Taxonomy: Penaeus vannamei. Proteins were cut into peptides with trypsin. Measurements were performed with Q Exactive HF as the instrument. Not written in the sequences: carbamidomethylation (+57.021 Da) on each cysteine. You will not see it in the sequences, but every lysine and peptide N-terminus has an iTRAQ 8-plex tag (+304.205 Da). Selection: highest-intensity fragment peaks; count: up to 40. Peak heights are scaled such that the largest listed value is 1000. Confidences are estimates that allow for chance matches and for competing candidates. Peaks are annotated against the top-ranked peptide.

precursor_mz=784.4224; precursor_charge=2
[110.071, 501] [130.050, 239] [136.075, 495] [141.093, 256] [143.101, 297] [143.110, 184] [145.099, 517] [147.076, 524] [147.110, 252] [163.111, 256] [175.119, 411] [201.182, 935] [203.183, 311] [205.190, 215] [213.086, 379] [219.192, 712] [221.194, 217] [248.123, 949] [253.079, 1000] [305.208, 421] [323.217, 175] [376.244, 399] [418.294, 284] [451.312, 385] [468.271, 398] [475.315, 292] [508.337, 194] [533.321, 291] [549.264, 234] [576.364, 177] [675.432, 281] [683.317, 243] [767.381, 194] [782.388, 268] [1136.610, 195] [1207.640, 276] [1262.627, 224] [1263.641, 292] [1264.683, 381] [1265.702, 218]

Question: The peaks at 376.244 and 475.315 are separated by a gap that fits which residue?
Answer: Gap of 99.071 observed, consistent with residue mass 99.068 for valine (V).

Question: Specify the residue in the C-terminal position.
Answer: Glutamine (Q)

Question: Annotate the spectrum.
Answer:
y1-17: 130.050
y1: 147.076
y2: 248.123
b1: 376.244
b2: 475.315
b3: 576.364
b4: 675.432
b9: 1136.610
b10: 1207.640

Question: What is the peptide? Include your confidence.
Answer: {"AVTVSGTSEAITQ": "99%"}